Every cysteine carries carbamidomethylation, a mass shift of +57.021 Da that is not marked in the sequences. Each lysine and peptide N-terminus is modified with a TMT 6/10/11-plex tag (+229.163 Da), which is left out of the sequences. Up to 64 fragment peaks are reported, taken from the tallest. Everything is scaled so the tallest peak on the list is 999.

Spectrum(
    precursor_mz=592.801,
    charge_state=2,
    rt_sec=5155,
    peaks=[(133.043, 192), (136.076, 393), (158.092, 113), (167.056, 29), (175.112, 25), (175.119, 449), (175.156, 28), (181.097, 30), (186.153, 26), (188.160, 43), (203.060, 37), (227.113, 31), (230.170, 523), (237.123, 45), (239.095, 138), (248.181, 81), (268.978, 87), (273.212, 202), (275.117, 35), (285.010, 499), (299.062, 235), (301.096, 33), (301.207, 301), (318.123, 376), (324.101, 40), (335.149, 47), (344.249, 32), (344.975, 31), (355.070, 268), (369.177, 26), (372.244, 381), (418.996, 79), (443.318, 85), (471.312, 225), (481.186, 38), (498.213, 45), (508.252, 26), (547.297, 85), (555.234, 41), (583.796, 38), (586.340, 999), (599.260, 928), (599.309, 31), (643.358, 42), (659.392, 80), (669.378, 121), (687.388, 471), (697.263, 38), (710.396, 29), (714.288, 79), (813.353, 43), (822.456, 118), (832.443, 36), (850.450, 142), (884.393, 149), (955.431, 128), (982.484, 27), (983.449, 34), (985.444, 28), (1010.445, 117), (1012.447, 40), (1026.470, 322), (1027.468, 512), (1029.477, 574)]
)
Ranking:
#1 AAVDTYCR - 0.99
Modified residues: only the fixed ones | Elemental formula: C47[13C]4H82N13[15N]O16S | Calculated monoisotopic mass: 1183.5858 Da | Share of listed intensity explained: 63% | Bonds covered: 7 of 7 | Residues whose order the peaks leave open: none
Explained peaks: y1 at 175.119; y2 at 335.149; y3 at 498.213; y4 at 599.260; y5 at 714.288; y6 at 813.353; y7 at 884.393; b1 at 301.207; b2 at 372.244; b3 at 471.312; b4 at 586.340; b5 at 687.388; b6 at 850.450; y1-NH3 at 158.092; y2-NH3 at 318.123; y3-NH3 at 481.186; y5-NH3 at 697.263; b5-H2O at 669.378; b6-H2O at 832.443; a1 at 273.212; a2 at 344.249; a3 at 443.318; a5 at 659.392; a6 at 822.456; parent-H2O²⁺ at 583.796; int(YC) at 324.101; imm. C(cam) at 133.043; imm. Y at 136.076; whole tag at 230.170

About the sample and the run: Taxon: Homo sapiens. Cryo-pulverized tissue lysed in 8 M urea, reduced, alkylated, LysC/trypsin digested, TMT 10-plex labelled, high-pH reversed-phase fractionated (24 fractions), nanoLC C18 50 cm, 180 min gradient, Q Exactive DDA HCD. Recorded for this sample: material: lung tissue; clinical group: never-smoker lung adenocarcinoma without EGFR or ALK alteration; extract: tryptic peptides, high-pH reversed-phase fraction, global proteome; fraction: 4. Digested with trypsin. Precursors were fragmented using HCD; instrument: Q Exactive.